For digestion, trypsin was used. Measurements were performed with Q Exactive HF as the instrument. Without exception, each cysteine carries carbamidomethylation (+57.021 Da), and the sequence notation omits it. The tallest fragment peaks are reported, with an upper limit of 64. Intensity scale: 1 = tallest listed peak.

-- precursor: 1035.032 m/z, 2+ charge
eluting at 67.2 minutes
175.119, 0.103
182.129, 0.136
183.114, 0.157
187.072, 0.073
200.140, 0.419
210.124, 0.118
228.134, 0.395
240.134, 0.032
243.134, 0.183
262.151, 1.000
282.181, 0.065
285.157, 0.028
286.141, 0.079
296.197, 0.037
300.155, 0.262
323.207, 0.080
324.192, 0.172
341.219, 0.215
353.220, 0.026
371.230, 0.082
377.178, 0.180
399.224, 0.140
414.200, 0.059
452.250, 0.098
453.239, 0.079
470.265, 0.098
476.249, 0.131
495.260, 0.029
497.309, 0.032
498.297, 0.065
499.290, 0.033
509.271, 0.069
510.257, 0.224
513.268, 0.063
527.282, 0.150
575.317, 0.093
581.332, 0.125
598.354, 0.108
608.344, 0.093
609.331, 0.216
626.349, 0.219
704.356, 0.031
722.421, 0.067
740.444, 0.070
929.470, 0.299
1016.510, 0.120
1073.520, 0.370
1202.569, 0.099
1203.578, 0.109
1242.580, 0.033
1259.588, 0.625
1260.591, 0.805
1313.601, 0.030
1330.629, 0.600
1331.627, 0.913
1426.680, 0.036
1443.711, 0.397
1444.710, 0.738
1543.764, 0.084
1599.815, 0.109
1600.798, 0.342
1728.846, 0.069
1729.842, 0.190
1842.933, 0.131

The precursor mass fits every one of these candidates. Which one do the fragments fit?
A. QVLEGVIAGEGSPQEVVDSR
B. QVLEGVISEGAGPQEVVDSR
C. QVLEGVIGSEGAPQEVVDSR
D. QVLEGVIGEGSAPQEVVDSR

(A)
For the b and y ions, the match counts are 20 for A, 16 for B, 16 for C and 16 for D.

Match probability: 99%
Peak annotations:
y(2): 262.151
y(13) isotope: 1331.627
y(12) isotope: 1260.591
y(12): 1259.588
y(13): 1330.629
a(2): 200.140
y(14): 1443.711
b(2): 228.134
y(10): 1073.520
y(8): 929.470
internal LEG: 300.155
b(5)-17: 510.257
b(6): 626.349
b(6)-17: 609.331
b(3): 341.219
internal LE: 243.134
y(3): 377.178
b(3)-17: 324.192
b(5): 527.282
internal VLEG: 399.224
y(4): 476.249
y(9): 1016.510
b(2)-18: 210.124
y(11) isotope: 1203.578
y(16): 1599.815
a(6): 598.354
y(1): 175.119
y(11): 1202.569
b(4): 470.265
b(4)-18: 452.250
y(5): 575.317
b(6)-18: 608.344
b(3)-18: 323.207
b(4)-17: 453.239
internal EGV: 286.141
internal EG: 187.072
b(5)-18: 509.271
y(17): 1728.846
y(14)-17: 1426.680
a(5): 499.290
y(6): 704.356
y(13)-17: 1313.601